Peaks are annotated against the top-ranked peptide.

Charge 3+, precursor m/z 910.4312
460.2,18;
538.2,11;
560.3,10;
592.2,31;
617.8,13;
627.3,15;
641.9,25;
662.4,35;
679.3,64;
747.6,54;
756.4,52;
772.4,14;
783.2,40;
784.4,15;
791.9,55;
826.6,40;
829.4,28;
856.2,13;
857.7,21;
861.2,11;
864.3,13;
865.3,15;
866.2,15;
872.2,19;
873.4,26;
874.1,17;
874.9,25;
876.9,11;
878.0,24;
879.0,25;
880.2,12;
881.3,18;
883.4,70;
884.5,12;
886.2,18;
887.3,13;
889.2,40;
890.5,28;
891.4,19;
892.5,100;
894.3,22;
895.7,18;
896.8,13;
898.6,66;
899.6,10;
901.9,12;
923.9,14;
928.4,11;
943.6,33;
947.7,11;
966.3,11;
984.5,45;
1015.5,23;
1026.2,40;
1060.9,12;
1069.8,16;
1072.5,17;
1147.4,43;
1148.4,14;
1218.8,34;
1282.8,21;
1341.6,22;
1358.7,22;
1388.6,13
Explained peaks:
460.2  b(2)
592.2  y(5)
662.4  b(11)-18^2
679.3  y(6)
747.6  b(12)-18^2
756.4  b(12)^2
772.4  b(5)
791.9  b(13)^2
826.6  y(7)
829.4  y(15)^2
873.4  b(14)^2 or a(6)
883.4  y(8)
884.5  y(8)+i
923.9  b(15)^2
943.6  b(16)-18^2
984.5  y(9)
1015.5  b(7)
1026.2  b(17)^2
1069.8  b(18)^2
1072.5  b(8)
1147.4  y(10)
1148.4  y(10)+i
1341.6  b(11)
1388.6  y(12)
Shortlist:
- (tmt)-ETPSQENGPTAK(ac)AYTGFSSNSER 0.99
Mods: a TMT 6/10/11-plex tag on the N-terminus and acetylation on K12
Elemental formula: C112[13C]4H178N31[15N]O44
Theoretical neutral mass: 2728.2779 Da
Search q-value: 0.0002
Precursor neutral mass: 2728.272 Da
Stretches of unproven order: E1-T2, P3-Q5, E6-N7, P9-A11, S19-R23

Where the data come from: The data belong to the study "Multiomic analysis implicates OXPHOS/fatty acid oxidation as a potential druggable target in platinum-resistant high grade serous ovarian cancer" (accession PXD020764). Organism(s): Homo sapiens. Sample details: material: cells; health: high grade serous ovarian cancer; extract: acetyl-lysine peptide enrichment (acetylome); multiplexed conditions: cell line pairs (platinum-sensitive and resistant), carboplatin 8 h, 24 h or vehicle, plus bridge channel. Enzyme: trypsin. Acquisition: CID on Orbitrap Fusion. Fragment m/z values are accurate only to about 0.5.